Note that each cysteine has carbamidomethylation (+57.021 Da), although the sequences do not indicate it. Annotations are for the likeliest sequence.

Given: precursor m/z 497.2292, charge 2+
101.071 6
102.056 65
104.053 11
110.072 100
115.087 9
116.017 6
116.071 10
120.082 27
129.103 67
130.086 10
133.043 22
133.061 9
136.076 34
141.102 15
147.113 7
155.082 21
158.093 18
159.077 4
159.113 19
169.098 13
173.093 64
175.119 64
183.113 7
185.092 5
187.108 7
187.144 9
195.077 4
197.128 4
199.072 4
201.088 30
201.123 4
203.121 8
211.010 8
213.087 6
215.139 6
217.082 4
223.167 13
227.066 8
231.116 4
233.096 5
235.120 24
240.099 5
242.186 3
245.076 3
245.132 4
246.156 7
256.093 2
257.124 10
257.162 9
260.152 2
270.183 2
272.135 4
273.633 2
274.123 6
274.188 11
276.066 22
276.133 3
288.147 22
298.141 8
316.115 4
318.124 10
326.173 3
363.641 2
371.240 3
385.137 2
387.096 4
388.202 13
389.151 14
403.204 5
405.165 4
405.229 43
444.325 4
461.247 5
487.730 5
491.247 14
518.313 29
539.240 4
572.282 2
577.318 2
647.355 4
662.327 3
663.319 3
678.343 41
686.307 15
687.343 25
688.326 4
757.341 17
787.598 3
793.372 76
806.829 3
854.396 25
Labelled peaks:
mz,ion
102.06,immonium E
104.05,immonium M
133.04,immonium C(cam)
158.09,y1-NH3
173.09,a2
175.12,y1
201.09,b2
257.16,y2-NH3
274.19,y2
316.12,b3
388.20,y3-NH3
389.15,int. DCI
405.17,int. CIM
405.23,y3
518.31,y4
678.34,y5
793.37,y6
Top candidate: AEDCIMVR
Reliability: 0.99
Monoisotopic mass: 992.4419 Da | Precursor mass error: +1.9 ppm | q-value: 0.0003 | Neutral mass: 992.444 Da | Stretches of unproven order: A1-E2

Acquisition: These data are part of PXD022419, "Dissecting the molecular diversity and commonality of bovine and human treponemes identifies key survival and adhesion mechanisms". The sample: material: cell pellet. The protein sample was treated with trypsin for digestion. The instrument in this experiment was Q Exactive.